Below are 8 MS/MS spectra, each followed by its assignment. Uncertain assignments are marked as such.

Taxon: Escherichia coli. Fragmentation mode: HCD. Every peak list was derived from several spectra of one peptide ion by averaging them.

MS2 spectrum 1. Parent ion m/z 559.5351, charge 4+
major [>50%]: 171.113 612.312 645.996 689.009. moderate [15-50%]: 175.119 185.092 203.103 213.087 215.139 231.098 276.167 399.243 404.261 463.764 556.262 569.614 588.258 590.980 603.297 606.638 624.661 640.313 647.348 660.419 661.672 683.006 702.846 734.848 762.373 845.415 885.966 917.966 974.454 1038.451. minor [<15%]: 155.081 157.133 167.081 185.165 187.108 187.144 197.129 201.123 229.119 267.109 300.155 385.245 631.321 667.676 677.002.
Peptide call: GLETPLRPPVHEM(+15.99)DNETRK
P(correct): 99%
Other possibilities: none in contention
Theoretical neutral mass: 2234.1114 Da
Backbone bonds with an ion: 9 of 18
Assignments: {"612.312": "y15^3", "171.113": "b2", "689.009": "y17^3", "645.996": "y16^3", "917.966": "y15^2", "885.966": "y15-64^2", "647.348": "y5", "845.415": "y7-64", "974.454": "y8-64", "404.261": "y3", "203.103": "int. ET-28", "660.419": "int. PLRPPV", "556.262": "y9-64^2", "588.258": "y9^2", "213.087": "int. ET-18", "762.373": "y6", "734.848": "y12^2", "231.098": "int. ET", "702.846": "y12-64^2", "1038.451": "y8", "300.155": "b3", "267.109": "int. HE", "197.129": "int. PV"}

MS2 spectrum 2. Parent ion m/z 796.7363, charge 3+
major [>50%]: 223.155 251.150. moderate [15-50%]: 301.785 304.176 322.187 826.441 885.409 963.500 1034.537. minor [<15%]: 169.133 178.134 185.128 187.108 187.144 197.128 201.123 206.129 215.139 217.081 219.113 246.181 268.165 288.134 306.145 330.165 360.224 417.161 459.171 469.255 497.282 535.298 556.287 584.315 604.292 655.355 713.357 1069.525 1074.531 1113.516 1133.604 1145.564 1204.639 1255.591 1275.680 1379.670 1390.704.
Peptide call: HLAFSVDDIDAAVAHLESHNVK
P(correct): 99%
Other possibilities: none in contention
Theoretical neutral mass: 2387.1870 Da
Backbone bonds with an ion: 18 of 21
Assignments: {"251.150": "b2", "223.155": "a2", "1034.537": "y9", "304.176": "b3-18", "963.500": "y8", "885.409": "b8", "322.187": "b3", "826.441": "y7", "713.357": "y6", "1133.604": "y10", "584.315": "y5", "1390.704": "y13", "360.224": "y3", "469.255": "b4", "1255.591": "b12", "1275.680": "y12", "1204.639": "y11", "1113.516": "b10", "1069.525": "y20^2", "330.165": "int. LES", "246.181": "y2", "497.282": "y4", "655.355": "b6", "217.081": "int. ES", "306.145": "int. AFS", "288.134": "int. AFS-18", "185.128": "int. LA", "187.108": "int. SV", "556.287": "b5", "417.161": "int. SVDD", "459.171": "int. DDID", "219.113": "int. AF"}

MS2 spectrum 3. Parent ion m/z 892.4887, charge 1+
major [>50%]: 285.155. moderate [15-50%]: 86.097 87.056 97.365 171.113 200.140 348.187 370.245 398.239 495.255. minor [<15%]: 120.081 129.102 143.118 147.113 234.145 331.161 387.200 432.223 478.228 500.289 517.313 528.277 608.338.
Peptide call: GLNIFNSK
P(correct): 99%
Other possibilities: none in contention
Theoretical neutral mass: 891.4814 Da
Backbone bonds with an ion: 6 of 7
Assignments: {"285.155": "b3", "87.056": "imm N", "495.255": "y4", "348.187": "y3", "370.245": "a4", "398.239": "b4", "171.113": "b2", "86.097": "imm L/I", "234.145": "y2", "143.118": "a2", "608.338": "y5", "129.102": "y1-18", "147.113": "y1", "120.081": "imm F", "478.228": "y4-17", "528.277": "b5-17"}

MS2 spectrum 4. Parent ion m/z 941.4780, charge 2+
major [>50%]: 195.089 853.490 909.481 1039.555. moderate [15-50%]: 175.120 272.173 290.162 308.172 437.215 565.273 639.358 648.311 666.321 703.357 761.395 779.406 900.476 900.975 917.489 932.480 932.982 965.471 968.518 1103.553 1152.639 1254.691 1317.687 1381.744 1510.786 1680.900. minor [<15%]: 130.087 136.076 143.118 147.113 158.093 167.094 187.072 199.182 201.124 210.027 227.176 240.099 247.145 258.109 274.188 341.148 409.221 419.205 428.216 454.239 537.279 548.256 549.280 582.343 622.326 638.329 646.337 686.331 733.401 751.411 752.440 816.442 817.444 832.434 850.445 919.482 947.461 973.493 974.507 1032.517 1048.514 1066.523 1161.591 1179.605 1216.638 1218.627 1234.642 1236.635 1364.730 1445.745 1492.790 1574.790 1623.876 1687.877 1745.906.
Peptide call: HGLEQTIADTLGPGGIM(+15.99)R
P(correct): 99%
Other possibilities: none in contention
Theoretical neutral mass: 1880.9414 Da
Backbone bonds with an ion: 13 of 17
Assignments: {"909.481": "precursor-64^2", "195.089": "b2", "1039.555": "y11-64", "853.490": "y9-64", "437.215": "b4", "290.162": "b3-18", "308.172": "b3", "1103.553": "y11", "639.358": "y7-64", "932.982": "precursor-18^2 13C", "565.273": "b5", "1152.639": "y12-64", "917.489": "y9", "175.120": "y1", "965.471": "b9", "703.357": "y7", "779.406": "b7", "968.518": "y10-64", "666.321": "b6", "1510.786": "y15-64", "932.480": "precursor-18^2", "1381.744": "y14-64", "648.311": "b6-18", "1680.900": "y17-64", "761.395": "b7-18", "1317.687": "y13", "1032.517": "y10", "1216.638": "y12", "1623.876": "y16-64", "582.343": "y6-64", "646.337": "y6", "850.445": "b8", "1236.635": "b12", "752.440": "y8-64", "1179.605": "b11", "751.411": "a7", "167.094": "a2", "1574.790": "y15", "409.221": "a4", "1445.745": "y14", "1161.591": "b11-18", "817.444": "y8 13C", "816.442": "y8", "1066.523": "b10", "1687.877": "y16", "258.109": "int. EQ", "240.099": "int. EQ-18", "187.072": "int. AD", "1048.514": "b10-18", "638.329": "a6", "832.434": "b8-18", "537.279": "a5", "947.461": "b9-18", "419.205": "b4-18", "549.280": "y5", "158.093": "y1-17", "686.331": "y7-17", "428.216": "int. GLEQ"}

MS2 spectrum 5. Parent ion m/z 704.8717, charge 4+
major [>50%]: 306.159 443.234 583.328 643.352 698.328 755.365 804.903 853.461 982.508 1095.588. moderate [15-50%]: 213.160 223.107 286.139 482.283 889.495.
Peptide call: GTLTHGRDVEIDTNVIIEGNVTLGHR
P(correct): 90%
Other possibilities: none in contention
Theoretical neutral mass: 2815.4577 Da
Backbone bonds with an ion: 7 of 25
Assignments: {"755.365": "b14^2", "982.508": "y9", "583.328": "y5", "853.461": "y8", "804.903": "b15^2", "1095.588": "y10", "213.160": "int. VI", "482.283": "y4"}

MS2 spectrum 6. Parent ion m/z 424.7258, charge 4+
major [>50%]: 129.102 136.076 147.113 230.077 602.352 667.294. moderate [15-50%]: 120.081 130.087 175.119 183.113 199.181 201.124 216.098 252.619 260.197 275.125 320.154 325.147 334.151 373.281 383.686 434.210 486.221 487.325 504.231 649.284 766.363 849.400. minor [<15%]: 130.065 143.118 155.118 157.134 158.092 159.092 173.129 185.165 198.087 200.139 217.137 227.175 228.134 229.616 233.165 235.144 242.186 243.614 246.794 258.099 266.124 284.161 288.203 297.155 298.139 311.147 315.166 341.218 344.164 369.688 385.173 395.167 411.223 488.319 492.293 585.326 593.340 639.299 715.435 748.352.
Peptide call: HHQTYVTNLN(+0.98)NLIK
P(correct): 65%
Other possibilities: HHQTYVTNLNN(+0.98)LIK, 30%
Assignments (first sequence): {"136.076": "imm Y", "602.352": "y5", "667.294": "b5", "147.113": "y1", "230.077": "int. N(+0.98)N", "129.102": "y1-18", "130.087": "y1-17", "275.125": "b2", "504.231": "b4", "260.197": "y2", "334.151": "b5^2", "766.363": "b6", "183.113": "int. VT-18", "487.325": "y4", "325.147": "b5-18^2", "486.221": "b4-18", "199.181": "int. LI-28", "849.400": "b7-18", "649.284": "b5-18", "201.124": "int. VT", "383.686": "b6^2", "373.281": "y3", "434.210": "b7^2", "252.619": "b4^2", "216.098": "int. TN", "315.166": "int. VTN", "200.139": "int. NL-28", "585.326": "y5-17", "228.134": "int. NL", "385.173": "b3-18", "173.129": "int. VT-28", "715.435": "y6", "488.319": "y4 13C", "243.614": "b4-18^2", "639.299": "a5", "227.175": "int. LI", "198.087": "int. TN-18", "297.155": "int. VTN-18", "341.218": "int. NLI", "242.186": "y2-18", "748.352": "b6-18", "266.124": "int. HQ"}

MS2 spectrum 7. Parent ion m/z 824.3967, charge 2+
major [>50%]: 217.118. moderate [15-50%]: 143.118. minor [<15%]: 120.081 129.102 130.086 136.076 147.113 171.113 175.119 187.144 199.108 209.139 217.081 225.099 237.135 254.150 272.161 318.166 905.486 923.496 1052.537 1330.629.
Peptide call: GITINTSHVEYDTPT
P(correct): 90%
Other possibilities: none in contention
Theoretical neutral mass: 1646.7788 Da
Backbone bonds with an ion: 6 of 14
Assignments: {"217.118": "y2", "143.118": "a2", "171.113": "b2", "199.108": "y2-18", "136.076": "imm Y", "254.150": "b3-18", "272.161": "b3", "923.496": "b9", "1330.629": "b12", "1052.537": "b10", "318.166": "y3", "217.081": "int. DT", "237.135": "int. HV", "905.486": "b9-18", "209.139": "int. HV-28", "225.099": "int. SH"}

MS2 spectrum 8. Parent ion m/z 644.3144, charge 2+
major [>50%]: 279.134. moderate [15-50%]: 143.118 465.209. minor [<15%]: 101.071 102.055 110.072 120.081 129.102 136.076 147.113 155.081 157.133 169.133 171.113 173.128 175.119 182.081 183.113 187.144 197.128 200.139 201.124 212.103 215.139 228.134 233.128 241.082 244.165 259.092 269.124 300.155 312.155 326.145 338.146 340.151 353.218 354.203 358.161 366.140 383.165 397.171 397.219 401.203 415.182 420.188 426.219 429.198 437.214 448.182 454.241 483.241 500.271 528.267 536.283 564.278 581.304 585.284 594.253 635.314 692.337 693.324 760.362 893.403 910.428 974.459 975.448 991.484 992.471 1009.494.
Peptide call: GIEEVGPNNVPY
P(correct): 99%
Other possibilities: none in contention
Theoretical neutral mass: 1286.6143 Da
Backbone bonds with an ion: 8 of 11
Assignments: {"279.134": "y2", "143.118": "a2", "171.113": "b2", "259.092": "int. EE", "429.198": "b4", "300.155": "b3", "383.165": "int. GPNN", "326.145": "int. PNN", "910.428": "b9", "102.055": "imm E", "136.076": "imm Y", "212.103": "int. PN", "1009.494": "b10", "992.471": "b10-17", "528.267": "b5", "241.082": "int. EE-18", "500.271": "a5", "358.161": "int. EEV", "893.403": "b9-17", "340.151": "int. EEV-18", "197.128": "int. VP", "269.124": "int. GPN", "169.133": "int. VP-28", "760.362": "y7", "415.182": "int. EEVG", "182.081": "y1", "635.314": "precursor-18^2", "401.203": "a4", "991.484": "b10-18", "585.284": "b6", "155.081": "int. GP"}